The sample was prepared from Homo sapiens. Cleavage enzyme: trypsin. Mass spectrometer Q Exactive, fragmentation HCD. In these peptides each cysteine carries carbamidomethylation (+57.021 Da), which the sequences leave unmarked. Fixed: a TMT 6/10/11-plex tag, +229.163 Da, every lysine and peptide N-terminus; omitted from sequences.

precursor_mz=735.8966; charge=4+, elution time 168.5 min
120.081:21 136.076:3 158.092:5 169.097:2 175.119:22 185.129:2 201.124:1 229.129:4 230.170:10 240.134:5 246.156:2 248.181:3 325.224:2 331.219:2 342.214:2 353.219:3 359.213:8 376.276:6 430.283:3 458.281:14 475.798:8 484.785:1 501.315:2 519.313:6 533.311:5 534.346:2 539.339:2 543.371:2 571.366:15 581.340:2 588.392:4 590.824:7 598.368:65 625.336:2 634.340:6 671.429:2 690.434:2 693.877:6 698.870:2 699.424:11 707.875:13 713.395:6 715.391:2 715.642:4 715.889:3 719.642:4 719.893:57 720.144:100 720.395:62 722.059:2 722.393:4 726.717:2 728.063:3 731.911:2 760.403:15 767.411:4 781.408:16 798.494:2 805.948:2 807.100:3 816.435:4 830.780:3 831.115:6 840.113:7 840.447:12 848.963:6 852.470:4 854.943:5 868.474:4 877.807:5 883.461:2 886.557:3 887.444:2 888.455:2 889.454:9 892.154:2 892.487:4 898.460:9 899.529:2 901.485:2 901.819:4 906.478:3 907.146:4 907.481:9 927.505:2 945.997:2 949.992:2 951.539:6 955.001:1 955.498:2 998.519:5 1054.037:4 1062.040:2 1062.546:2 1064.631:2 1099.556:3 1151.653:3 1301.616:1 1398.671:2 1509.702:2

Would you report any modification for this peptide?
Yes (oxidation on M6).

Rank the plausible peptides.
EVLQVM[+15.9949]PSDSFFFSIVRDPAALAR
Posterior probability: 90%

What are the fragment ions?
[(120.08, "immonium F"), (158.09, "y1-NH3+"), (175.12, "y1+"), (229.13, "y2-NH3+"), (230.17, "cleaved tag"), (240.13, "internal PAA"), (246.16, "y2+"), (331.22, "a1+"), (342.21, "y3-NH3+"), (353.22, "internal PAAL"), (359.21, "b1+"), (458.28, "b2+"), (484.79, "y9++"), (501.32, "y5+"), (543.37, "a3+"), (571.37, "b3+"), (581.34, "y6-NH3+"), (598.37, "y6+"), (671.43, "a4+"), (699.42, "b4+"), (713.40, "y7+"), (719.89, "precursor-CH4SO++++"), (720.14, "precursor-CH4SO++++ isotope"), (720.40, "precursor-CH4SO++++ 2nd isotope"), (731.91, "y13++"), (798.49, "b5+"), (840.45, "y15-NH3++"), (848.96, "y15++"), (852.47, "y8-NH3+"), (906.48, "y16++"), (949.99, "y17++"), (951.54, "y9-NH3+"), (998.52, "y18++"), (1064.63, "y10-NH3+"), (1151.65, "y11-NH3+")]